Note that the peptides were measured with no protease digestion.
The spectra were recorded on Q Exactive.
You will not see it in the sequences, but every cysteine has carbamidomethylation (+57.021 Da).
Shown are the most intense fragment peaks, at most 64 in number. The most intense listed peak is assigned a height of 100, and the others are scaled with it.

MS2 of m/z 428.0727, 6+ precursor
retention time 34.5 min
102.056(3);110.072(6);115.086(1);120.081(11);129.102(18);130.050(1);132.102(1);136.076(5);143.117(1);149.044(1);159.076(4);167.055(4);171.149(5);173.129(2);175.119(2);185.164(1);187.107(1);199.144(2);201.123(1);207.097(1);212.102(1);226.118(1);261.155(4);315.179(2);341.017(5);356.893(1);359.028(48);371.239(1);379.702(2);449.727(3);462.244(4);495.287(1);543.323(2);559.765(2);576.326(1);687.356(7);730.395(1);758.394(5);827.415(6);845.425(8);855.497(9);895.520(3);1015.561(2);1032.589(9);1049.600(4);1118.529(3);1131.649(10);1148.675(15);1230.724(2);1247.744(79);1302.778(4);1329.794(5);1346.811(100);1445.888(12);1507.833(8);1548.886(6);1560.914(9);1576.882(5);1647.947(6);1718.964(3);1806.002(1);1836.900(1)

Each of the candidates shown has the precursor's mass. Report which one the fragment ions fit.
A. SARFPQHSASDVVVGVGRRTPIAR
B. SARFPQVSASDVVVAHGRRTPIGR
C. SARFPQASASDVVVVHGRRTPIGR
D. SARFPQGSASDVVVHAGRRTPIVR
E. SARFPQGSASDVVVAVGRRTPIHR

The answer is C. Count the b and y ions that match: 5 for A, 7 for B, 20 for C, 6 for D and 5 for E.

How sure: almost certain, 99%
Annotation: y1 = 175.119, y5 = 543.323, y9 = 1049.600, y10 = 1148.675, y11 = 1247.744, y12 = 1346.811, y13 = 1445.888, y14 = 1560.914, y15 = 1647.947, y16 = 1718.964, y17 = 1806.002, b2 = 159.076, b3 = 315.179, b4 = 462.244, b6 = 687.356, b7 = 758.394, b7(2+) = 379.702, b8 = 845.425, b11 = 1118.529, b11(2+) = 559.765, y8-NH3 = 895.520, y9-NH3 = 1032.589, y10-NH3 = 1131.649, y11-NH3 = 1230.724, y12-NH3 = 1329.794, b8-H2O = 827.415, b9-H2O(2+) = 449.727, a7 = 730.395, internal VV-CO = 171.149, internal VV = 199.144, internal PQ = 226.118, immonium H = 110.072, immonium F = 120.081